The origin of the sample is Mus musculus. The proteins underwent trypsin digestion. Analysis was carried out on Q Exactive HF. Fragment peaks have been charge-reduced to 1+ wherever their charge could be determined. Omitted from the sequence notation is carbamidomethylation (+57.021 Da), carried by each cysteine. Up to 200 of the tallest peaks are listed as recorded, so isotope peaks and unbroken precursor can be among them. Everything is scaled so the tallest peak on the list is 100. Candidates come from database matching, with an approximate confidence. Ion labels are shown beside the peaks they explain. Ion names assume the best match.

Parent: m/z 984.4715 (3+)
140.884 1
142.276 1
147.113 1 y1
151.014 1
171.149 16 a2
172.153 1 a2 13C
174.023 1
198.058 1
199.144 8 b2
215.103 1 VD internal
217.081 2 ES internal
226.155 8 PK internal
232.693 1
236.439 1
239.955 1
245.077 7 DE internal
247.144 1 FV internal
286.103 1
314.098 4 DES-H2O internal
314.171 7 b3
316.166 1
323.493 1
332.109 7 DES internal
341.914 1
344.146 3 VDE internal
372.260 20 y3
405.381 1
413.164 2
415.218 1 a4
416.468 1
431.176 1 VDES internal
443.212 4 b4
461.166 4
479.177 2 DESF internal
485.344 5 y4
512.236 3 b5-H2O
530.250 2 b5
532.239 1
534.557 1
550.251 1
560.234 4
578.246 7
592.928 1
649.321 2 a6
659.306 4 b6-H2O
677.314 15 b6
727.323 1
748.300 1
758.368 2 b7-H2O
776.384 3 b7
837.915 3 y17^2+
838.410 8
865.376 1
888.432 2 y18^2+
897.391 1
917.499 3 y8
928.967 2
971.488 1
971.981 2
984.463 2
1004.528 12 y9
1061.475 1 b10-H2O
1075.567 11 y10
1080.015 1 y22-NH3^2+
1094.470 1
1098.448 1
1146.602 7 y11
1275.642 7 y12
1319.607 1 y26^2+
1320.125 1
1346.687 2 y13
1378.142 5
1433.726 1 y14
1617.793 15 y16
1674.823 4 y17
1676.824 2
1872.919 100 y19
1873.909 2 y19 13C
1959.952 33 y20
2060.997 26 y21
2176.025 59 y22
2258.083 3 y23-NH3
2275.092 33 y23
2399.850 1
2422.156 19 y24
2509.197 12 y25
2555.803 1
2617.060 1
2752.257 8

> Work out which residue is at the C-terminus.
The residue is lysine (K).

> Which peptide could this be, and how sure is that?
VVDESFVDTSPTGPSSAEAASSSEELPKK, very high

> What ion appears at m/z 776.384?
m/z 776.384 = b7; the first 7 residues (VVDESFV), charge 1+.

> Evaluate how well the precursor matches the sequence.
The error is -0.2 ppm relative to the theoretical m/z of 984.4717.

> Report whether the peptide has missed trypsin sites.
1 skipped, after K28.